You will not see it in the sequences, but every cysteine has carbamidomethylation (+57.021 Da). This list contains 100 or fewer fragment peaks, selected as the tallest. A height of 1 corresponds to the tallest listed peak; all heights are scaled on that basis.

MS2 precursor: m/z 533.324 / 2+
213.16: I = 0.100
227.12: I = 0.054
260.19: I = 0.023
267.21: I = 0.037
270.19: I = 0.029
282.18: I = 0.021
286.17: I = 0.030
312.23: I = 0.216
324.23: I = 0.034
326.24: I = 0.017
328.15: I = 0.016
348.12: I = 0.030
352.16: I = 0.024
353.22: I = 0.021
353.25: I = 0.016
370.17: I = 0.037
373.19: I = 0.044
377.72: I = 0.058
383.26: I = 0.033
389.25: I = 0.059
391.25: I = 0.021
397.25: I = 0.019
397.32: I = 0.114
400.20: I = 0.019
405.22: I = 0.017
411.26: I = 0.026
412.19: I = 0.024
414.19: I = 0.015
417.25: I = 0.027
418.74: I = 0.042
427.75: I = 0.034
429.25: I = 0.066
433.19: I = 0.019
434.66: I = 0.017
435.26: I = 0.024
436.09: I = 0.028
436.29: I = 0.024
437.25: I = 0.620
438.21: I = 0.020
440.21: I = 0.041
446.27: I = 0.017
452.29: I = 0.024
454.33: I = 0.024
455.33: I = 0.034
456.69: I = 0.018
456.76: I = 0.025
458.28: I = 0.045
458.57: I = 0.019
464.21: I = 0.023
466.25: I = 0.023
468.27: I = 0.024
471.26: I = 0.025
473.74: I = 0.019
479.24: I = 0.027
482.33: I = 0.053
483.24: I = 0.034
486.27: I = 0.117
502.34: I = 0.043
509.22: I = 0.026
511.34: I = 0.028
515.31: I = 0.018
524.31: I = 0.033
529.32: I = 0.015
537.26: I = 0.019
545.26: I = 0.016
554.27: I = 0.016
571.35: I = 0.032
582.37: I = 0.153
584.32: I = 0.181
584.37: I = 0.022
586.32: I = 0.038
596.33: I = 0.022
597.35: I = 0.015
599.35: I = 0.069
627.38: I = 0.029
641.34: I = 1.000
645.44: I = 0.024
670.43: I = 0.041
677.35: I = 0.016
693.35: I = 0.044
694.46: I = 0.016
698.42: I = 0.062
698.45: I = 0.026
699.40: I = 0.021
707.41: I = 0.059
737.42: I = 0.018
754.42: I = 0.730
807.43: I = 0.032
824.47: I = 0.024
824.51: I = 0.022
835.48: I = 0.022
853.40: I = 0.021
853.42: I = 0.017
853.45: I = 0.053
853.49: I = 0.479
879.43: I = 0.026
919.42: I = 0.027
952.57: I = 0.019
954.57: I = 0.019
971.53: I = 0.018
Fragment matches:
227.12 y2 +AH
437.25 y4 +PI
584.32 y5 +F
641.34 y6 +G
754.42 y7 +I
377.72 y7²⁺
853.49 y8 +V
952.57 y9 +V
213.16 b2 +LV
312.23 b3 +V
482.33 b5 +IG
282.18 internal-PIA
417.25 internal-VIGF
429.25 internal-FPIA
Suggested sequence: LVVIGFPIAH
Confidence: 99%
Mods: none
Matched intensity: 58%
Source protein: Shikimate dehydrogenase (NADP(+)) (aroE, B2UNR8)
Position in protein: 27-36
Residues whose order the peaks leave open: P7-I8, A9-H10

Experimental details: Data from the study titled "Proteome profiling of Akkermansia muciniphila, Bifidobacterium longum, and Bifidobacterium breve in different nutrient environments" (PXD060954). The material is from Akkermansia muciniphila ATCC BAA-835. Sample conditions: strain: ATCC BAA-835; treatment: monoculture; medium: BHI base medium; material: cell pellet; time: 24 h. Proteolysis was carried out with trypsin. Recorded on timsTOF Pro.